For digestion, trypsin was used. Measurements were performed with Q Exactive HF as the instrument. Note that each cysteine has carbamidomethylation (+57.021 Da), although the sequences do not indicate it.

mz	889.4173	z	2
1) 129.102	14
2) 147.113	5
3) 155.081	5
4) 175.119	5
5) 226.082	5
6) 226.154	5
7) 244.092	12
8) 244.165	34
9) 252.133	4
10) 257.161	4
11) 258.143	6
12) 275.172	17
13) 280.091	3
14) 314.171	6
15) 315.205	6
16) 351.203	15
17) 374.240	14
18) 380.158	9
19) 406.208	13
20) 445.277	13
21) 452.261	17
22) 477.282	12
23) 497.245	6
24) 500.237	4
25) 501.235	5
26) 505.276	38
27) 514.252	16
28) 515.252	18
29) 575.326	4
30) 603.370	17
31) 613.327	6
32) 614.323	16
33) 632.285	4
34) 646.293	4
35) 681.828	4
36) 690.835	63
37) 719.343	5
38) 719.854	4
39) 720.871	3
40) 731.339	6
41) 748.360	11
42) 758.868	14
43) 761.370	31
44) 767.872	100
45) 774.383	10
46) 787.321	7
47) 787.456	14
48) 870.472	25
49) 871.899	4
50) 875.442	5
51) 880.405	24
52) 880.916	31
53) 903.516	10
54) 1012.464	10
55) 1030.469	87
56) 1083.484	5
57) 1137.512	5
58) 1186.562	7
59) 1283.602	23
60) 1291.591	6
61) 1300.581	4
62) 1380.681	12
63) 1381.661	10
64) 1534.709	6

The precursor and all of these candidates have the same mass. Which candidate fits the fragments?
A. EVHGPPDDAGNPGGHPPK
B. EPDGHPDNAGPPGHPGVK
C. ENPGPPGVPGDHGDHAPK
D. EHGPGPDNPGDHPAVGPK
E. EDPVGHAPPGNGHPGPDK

Pick C, ENPGPPGVPGDHGDHAPK.

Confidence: 99%
Assigned peaks:
147.113,y1
244.165,y2
315.205,y3
452.261,y4
761.370,y7
1030.469,y10
1186.562,y12
1283.602,y13
690.835,y14++
719.343,y15++
767.872,y16++
244.092,b2
748.360,b8
129.102,y1-H2O
226.154,y2-H2O
1012.464,y10-H2O
681.828,y14-H2O++
758.868,y16-H2O++
226.082,b2-H2O
380.158,b4-H2O
731.339,b8-NH3
880.405,precursor-H2O++
155.081,int PG
252.133,int PGP
351.203,int PPGV
406.208,int PGPPG
505.276,int PGPPGV